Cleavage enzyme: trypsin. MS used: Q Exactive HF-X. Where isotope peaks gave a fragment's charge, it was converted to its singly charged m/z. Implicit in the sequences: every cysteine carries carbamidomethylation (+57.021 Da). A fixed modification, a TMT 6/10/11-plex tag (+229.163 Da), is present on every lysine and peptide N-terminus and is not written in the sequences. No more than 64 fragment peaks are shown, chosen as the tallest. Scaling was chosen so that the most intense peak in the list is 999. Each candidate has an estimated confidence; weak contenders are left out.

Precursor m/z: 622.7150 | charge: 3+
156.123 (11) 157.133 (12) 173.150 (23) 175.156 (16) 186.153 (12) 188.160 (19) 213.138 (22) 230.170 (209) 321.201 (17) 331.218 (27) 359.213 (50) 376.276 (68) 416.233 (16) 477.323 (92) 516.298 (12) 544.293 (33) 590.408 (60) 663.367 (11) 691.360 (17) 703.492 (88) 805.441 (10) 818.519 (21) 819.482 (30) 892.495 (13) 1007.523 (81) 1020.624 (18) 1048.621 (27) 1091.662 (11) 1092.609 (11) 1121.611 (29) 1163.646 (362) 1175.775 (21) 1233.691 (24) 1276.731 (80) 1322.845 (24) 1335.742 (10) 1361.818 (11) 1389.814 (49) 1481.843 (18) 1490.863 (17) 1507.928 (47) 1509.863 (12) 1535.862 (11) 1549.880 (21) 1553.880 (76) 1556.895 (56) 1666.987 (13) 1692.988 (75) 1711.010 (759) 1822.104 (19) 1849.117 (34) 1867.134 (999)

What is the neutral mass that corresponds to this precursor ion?
Neutral mass: 1865.123 Da; formula: (m/z − 1.00728) × 3.

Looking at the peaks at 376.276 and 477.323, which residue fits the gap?
A difference of 101.047 is observed; it matches threonine (T), residue mass 101.048.

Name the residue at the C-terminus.
K = lysine.

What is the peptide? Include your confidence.
EGQFKDIITK (99%)

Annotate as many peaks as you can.
230.170 [intact tag]; 331.218 [a1]; 359.213 [b1]; 376.276 [y1]; 416.233 [b2]; 477.323 [y2]; 516.298 [a3]; 544.293 [b3]; 590.408 [y3]; 663.367 [a4]; 691.360 [b4]; 703.492 [y4]; 818.519 [y5]; 1020.624 [a5]; 1048.621 [b5]; 1163.646 [b6]; 1175.775 [y6]; 1276.731 [b7]; 1322.845 [y7]; 1361.818 [a8]; 1389.814 [b8]; 1490.863 [b9]; 1507.928 [y9]

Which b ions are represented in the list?
b1, b2, b3, b4, b5, b6, b7, b8 and b9.

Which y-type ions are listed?
y1, y2, y3, y4, y5, y6, y7 and y9.